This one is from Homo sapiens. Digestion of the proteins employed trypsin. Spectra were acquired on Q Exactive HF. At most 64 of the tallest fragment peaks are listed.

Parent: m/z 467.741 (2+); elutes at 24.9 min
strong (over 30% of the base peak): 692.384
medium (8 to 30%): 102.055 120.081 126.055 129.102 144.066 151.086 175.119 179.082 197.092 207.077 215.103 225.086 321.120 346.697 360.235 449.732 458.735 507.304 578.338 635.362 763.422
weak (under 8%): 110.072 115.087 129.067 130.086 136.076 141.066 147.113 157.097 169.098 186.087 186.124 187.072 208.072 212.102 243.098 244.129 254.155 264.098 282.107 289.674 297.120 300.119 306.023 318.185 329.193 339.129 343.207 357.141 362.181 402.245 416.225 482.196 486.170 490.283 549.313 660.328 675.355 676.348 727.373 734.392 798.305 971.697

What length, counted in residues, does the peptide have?
9 residues in total.

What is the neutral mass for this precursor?
933.467 Da [(m/z − 1.00728) × 2].

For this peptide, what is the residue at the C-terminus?
Arginine, written R.

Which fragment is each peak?
175.119,y1+
360.235,y3+
507.304,y4+
254.155,y4++
578.338,y5+
289.674,y5++
635.362,y6+
318.185,y6++
692.384,y7+
346.697,y7++
763.422,y8+
243.098,b2+
300.119,b3+
357.141,b4+
343.207,y3-NH3+
675.355,y7-NH3+
225.086,b2-H2O+
282.107,b3-H2O+
339.129,b4-H2O+
144.066,a1+
215.103,a2+
458.735,prec-H2O++
129.067,int(AG)
186.087,int(AGG)
186.124,int(GK)
102.055,E immonium
120.081,F immonium

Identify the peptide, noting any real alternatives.
[Acetyl]-EAGGAFGKR 85%